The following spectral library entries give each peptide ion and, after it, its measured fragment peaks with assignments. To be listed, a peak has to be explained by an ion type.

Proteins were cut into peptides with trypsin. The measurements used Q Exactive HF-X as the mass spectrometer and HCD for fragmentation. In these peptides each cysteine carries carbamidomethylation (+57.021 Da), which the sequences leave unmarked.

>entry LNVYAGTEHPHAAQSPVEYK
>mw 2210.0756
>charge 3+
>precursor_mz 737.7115
110.073; 3 "immonium H" / 129.104; 4 "y1-H2O+" / 136.078; 10 "immonium Y" / 147.115; 5 "y1+" / 186.127; 9 "int. NV-CO" / 200.142; 7 "a2+" /
211.111; 13 "b2-NH3+" / 214.122; 5 "int. NV" / 228.138; 100 "b2+" / 235.120; 3 "int. HP" / 235.148; 5 "int. VY-CO" / 263.142; 3 "int. VY" /
299.212; 2 "a3+" / 310.180; 18 "y2+" / 326.176; 2 "int. PVE" / 327.208; 25 "b3+" / 377.187; 3 "int. NVY" / 421.213; 4 "y3-H2O+" /
425.184; 3 "int. GTEH" / 439.225; 5 "y3+" / 613.821; 4 "y11++" / 635.348; 6 "y5+" / 673.348; 2 "y12-H2O++" / 673.845; 2 "y12-H2O++ isotope" /
682.350; 3 "y12++" / 682.855; 4 "y12++ isotope" / 722.383; 4 "y6+" / 816.901; 2 "y15-H2O++" / 825.910; 17 "y15++" / 826.411; 26 "y15++ isotope" /
852.421; 2 "y16-H2O++" / 852.924; 3 "y16-H2O++ isotope" / 861.427; 25 "y16++" / 861.929; 42 "y16++ isotope" / 921.478; 4 "y8+" / 933.955; 2 "y17-H2O++" /
934.453; 4 "y17-NH3++" / 942.964; 26 "y17++" / 943.461; 54 "y17++ isotope" / 1049.514; 2 "y19++" / 1050.017; 5 "y19++ isotope" / 1129.579; 3 "y10+" /
1226.631; 14 "y11+"
Confidence in the match: 99%

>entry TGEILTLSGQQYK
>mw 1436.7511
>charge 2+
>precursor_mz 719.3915
102.057; 23 "immonium E" / 129.104; 31 "y1-H2O+" / 130.088; 15 "y1-NH3+" / 136.078; 25 "immonium Y" / 147.115; 38 "y1+" / 159.079; 40 "b2+" /
288.123; 100 "b3+" / 300.160; 12 "int. GEI" / 310.181; 29 "y2+" / 373.214; 17 "a4+" / 383.198; 20 "b4-H2O+" / 401.209; 49 "b4+" /
438.242; 9 "y3+" / 514.295; 9 "b5+" / 623.324; 26 "y5+" / 710.359; 54 "y6+" / 823.441; 32 "y7+" / 924.491; 65 "y8+" /
1037.576; 44 "y9+" / 1150.661; 11 "y10+"
Confidence in the match: 99%

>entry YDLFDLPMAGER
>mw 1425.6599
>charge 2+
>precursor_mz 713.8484
120.083; 11 "immonium F" / 136.078; 31 "immonium Y" / 175.122; 11 "y1+" / 183.151; 3 "int. LP-CO" / 201.126; 7 "int. DL-CO" / 211.147; 4 "int. LP" /
229.121; 8 "int. DL" / 233.168; 10 "int. LF-CO" / 251.106; 16 "a2+" / 261.164; 5 "int. LF" / 263.107; 4 "int. FD" / 279.101; 58 "b2+" /
361.186; 6 "y3+" / 364.193; 4 "a3+" / 376.192; 23 "int. DLF" / 392.188; 26 "b3+" / 432.227; 6 "y4+" / 491.219; 7 "int. DLFD" /
563.268; 5 "y5+" / 643.296; 5 "y6-NH3+" / 654.283; 6 "b5+" / 660.322; 100 "y6+" / 773.408; 40 "y7+" / 888.436; 49 "y8+" /
1035.506; 35 "y9+" / 1148.595; 10 "y10+" / 1263.626; 5 "y11+"
Confidence in the match: 99%